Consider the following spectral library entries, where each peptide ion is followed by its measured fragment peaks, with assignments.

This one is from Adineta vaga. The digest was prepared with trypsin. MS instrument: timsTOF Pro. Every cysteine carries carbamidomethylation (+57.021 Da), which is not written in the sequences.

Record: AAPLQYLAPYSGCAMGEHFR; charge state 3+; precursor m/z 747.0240
211.1476  10; 228.1327  27; 261.1284  13
282.1776  10; 306.1438  9; 330.1431  11 [int(PYS-H2O)]
339.2031  41 [int(PLQ)]; 341.2214  13; 342.2173  14
348.1547  8 [int(PYS)]; 388.1859  13; 388.6810  13 [y6 2+]
389.1959  15; 405.2154  18 [int(LQY)]; 410.2451  16
414.2040  9; 459.2218  15; 459.2531  11 [y3]
460.2454  13; 476.2507  9 [int(QYLA)]; 502.2678  24 [int(PLQY)]
503.2588  9; 516.2886  11; 517.2734  16
532.7195  11 [y9 2+]; 564.3241  10; 575.3050  8
576.2488  14 [y10 2+]; 576.7415  9; 577.2371  13
587.3524  12; 589.2968  10; 615.3519  12 [int(PLQYL)]
616.3690  13; 618.3352  12; 627.7712  22
639.3001  10; 645.3059  24 [y5]; 645.3250  9
646.3184  28; 651.3438  8; 656.0363  9
658.3915  14; 659.3897  18; 665.6805  11
671.3470  14; 671.6794  28; 678.8846  12
685.2839  11; 686.3931  60 [int(PLQYLA)]; 687.8745  12
688.8781  13; 689.4433  12; 696.8798  12
697.2976  29 [y12-H2O 2+]; 697.7886  13 [y12-NH3 2+]; 698.2816  11
699.6662  13 [y18 3+]; 700.0074  19; 700.3335  27
706.3005  100 [y12 2+]; 706.5505  9; 716.3837  9
725.8827  14; 730.3776  10; 734.3113  13
738.8636  16; 740.3589  11; 740.3885  14 [b7-NH3]
740.6785  12; 741.8174  39 [y13 2+]; 742.3185  62 [y13 2+ isotope]
748.8700  66; 749.3849  20; 776.3462  31 [y6]
792.4494  9; 798.3586  15 [y14 2+]; 820.3423  11
847.3887  32 [y7]; 879.8948  25 [y15 2+]; 880.3813  13
880.8901  31; 900.5174  39; 901.5200  89
935.4096  13 [y16-NH3 2+]; 940.4404  14; 943.9259  14 [y16 2+]
987.5455  30; 988.5468  55; 1000.4997  9
1006.5088  13; 1049.4713  9; 1064.4343  32 [y9]
1151.6141  56; 1152.4725  11; 1263.6986  13
1264.6985  43; 1265.6772  14; 1314.5399  13 [y11]
1413.5886  8
Estimated probability: 99%

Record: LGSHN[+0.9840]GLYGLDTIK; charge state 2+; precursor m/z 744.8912
234.0986  11; 237.0972  15; 243.1292  12
262.1963  11; 264.1529  11; 294.1679  11
340.1273  22 [int(SHN[+0.9840])]; 345.1601  16; 361.2392  28 [y3]
377.1909  13 [b4-H2O]; 383.2343  11; 395.2062  47 [b4]
398.1554  13; 410.2377  17; 427.1748  12
427.1981  12; 428.2480  14; 438.2285  18
458.7465  12; 463.2920  13; 467.2216  11
471.2816  12; 475.7606  11; 476.2729  20 [y4]
493.2305  14; 509.2845  14; 510.2335  94 [b5]
513.7603  14; 522.2759  70; 524.2689  12
550.7739  12; 557.8113  21; 564.7691  28 [b11 2+]
565.7836  17; 567.2578  56 [b6]; 571.8151  60
572.3091  39; 583.7908  14; 589.3523  18 [y5]
592.7822  13; 597.2611  14; 606.7933  27
607.3308  72; 607.8300  100; 616.3196  70 [y11 2+]
616.3494  14; 618.7866  11; 620.2560  11
634.3365  15; 634.8499  13; 642.3332  12
642.8495  40; 643.3524  96; 643.8745  14
646.3776  55 [y6]; 648.8331  11; 651.8279  14
652.3425  17 [a7]; 653.3455  22; 657.3613  12
659.8385  82 [y12 2+]; 661.8250  11; 662.8359  12 [b13-H2O 2+]
663.3364  17 [b13-H2O 2+ isotope]; 673.2910  20; 680.3368  74 [b7]
682.3444  17; 683.3784  12; 685.3603  11
688.3511  40 [y13 2+]; 692.3812  22; 700.3632  13
719.3218  14; 724.3257  23; 727.8613  15
729.8818  12; 735.4015  11; 735.8867  87 [p-H2O 2+]
736.8611  21; 758.3842  19; 809.4429  51 [y7]
811.4548  18; 816.4095  25; 843.4008  55 [b8]
900.4269  22 [b9]; 922.5363  11 [y8]; 947.5289  12
979.5477  74 [y9]; 980.5377  20; 980.5698  16
1013.5115  39 [b10]; 1094.5745  63 [y10]; 1128.5376  13 [b11]
1130.5345  12; 1142.6019  18; 1173.6085  21
1211.5502  13; 1229.5801  16 [b12]; 1230.5824  35
1231.6141  27 [y11]
Estimated probability: 99%

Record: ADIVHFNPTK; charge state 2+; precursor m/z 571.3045
215.1427  3; 229.1210  3; 254.1489  4
267.1092  3; 269.1387  4; 272.1594  6 [a3]
283.1675  3; 300.1557  18 [b3]; 302.1611  3
327.2071  3 [y3-H2O]; 345.2158  32 [y3]; 363.1899  6 [y6-H2O 2+]
371.2337  4; 372.1980  34 [y6 2+]; 381.1667  20
384.2033  9 [int(VHF)]; 392.6646  3; 399.1789  17 [int(HFN)]
399.2016  7 [b7 2+]; 407.7411  5; 421.7322  9 [y7 2+]
437.2199  6; 439.2349  5; 444.2128  4
459.2525  17 [y4]; 460.2627  15; 469.2713  5 [y8-H2O 2+]
473.9070  3; 475.7524  8; 478.2720  11 [y8 2+]
478.7664  6; 487.2954  7; 490.2652  4
498.2492  11 [b9 2+]; 508.2357  3; 508.2877  19 [a5]
514.2280  6; 524.2387  4; 526.2435  4
532.2764  4; 535.7847  16 [y9 2+]; 536.2847  28 [b5]
551.2731  3; 562.2641  5; 562.2911  4 [p-H2O 2+]
562.8015  10; 563.2935  7; 563.3289  6
564.2897  3; 566.2895  3; 577.3491  3
580.2554  4; 581.2801  4; 597.2822  5
606.3271  66 [y5]; 611.3350  10; 613.3312  3
615.2664  3; 616.3390  6; 624.2916  4
637.3416  5; 650.3272  3; 652.3466  5
653.3695  4; 655.3482  3; 667.3439  5
683.3535  28 [b6]; 698.3710  5; 703.3314  4
715.4147  3; 725.3752  11 [y6-H2O]; 726.3607  7 [y6-NH3]
736.4131  3; 737.3467  3; 740.4085  3
743.3828  100 [y6]; 752.3755  10; 754.3557  5
769.3998  17 [a7]; 789.4282  20; 797.3931  68 [b7]
807.3671  3; 812.4680  4; 816.4089  4
817.3951  3; 824.4397  4 [y7-H2O]; 842.4567  50 [y7]
852.4393  6; 859.4396  3; 860.4774  5
869.4824  8; 907.4462  4; 926.4760  3
940.5605  6; 942.5461  3; 955.5359  11 [y8]
982.5685  3; 1014.5036  3; 1028.5643  7
1070.5612  3 [y9]
Estimated probability: 99%